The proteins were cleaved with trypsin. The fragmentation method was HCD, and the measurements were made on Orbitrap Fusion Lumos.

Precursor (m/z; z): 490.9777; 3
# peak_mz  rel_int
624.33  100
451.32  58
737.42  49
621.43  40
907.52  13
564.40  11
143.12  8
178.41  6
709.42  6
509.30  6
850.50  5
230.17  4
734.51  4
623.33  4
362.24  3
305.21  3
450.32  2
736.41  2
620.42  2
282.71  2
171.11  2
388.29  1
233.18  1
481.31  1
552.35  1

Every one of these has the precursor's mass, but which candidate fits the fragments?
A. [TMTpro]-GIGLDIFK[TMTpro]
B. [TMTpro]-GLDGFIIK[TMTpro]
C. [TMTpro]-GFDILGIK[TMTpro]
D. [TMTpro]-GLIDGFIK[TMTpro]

Candidate C: [TMTpro]-GFDILGIK[TMTpro]. b and y ions matched in the spectrum: 2 for A, 5 for B, 11 for C and 5 for D.

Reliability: 0.99
Peak assignments:
int. LG-CO	143.12
int. LG	171.11
y2²⁺	282.71
cleaved tag	305.21
b1	362.24
y1	451.32
a2	481.31
b2	509.30
y2	564.40
y3	621.43
b3	624.33
a4	709.42
y4	734.51
b4	737.42
b5	850.50
b6	907.52